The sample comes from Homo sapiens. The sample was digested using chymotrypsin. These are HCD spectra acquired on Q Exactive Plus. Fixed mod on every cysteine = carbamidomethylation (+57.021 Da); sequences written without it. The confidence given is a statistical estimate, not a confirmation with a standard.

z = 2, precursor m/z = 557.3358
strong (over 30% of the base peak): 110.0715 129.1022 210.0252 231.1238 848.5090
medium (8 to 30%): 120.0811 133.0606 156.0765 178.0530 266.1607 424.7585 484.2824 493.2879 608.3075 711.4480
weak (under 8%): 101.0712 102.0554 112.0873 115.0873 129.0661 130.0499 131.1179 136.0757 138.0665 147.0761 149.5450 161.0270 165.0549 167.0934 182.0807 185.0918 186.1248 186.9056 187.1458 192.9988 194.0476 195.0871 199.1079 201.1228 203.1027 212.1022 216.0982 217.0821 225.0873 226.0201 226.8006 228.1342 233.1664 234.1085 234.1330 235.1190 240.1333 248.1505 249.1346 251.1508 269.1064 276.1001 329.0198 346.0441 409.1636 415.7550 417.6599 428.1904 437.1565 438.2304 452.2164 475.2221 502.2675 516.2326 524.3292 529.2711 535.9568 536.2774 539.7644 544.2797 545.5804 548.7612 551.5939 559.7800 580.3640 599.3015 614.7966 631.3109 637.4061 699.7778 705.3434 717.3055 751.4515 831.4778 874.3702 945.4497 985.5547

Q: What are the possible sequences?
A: KHPNIVRLH
Estimated confidence: very strong

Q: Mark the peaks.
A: 848.5090 y7, 110.0715 imm H, 266.1607 b2, 424.7585 y7++, 493.2879 y8++, 156.0765 y1, 751.4515 y6, 249.1346 b2-NH3, 248.1505 b2-H2O, 524.3292 y4, 831.4778 y7-NH3, 251.1508 y2-H2O, 112.0873 imm R-NH3, 138.0665 y1-H2O

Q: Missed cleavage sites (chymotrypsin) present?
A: Yes: after L8 (1 in all).

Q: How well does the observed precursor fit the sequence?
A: The error is +0.3 ppm, given a calculated m/z of 557.3356.

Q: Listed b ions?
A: b2.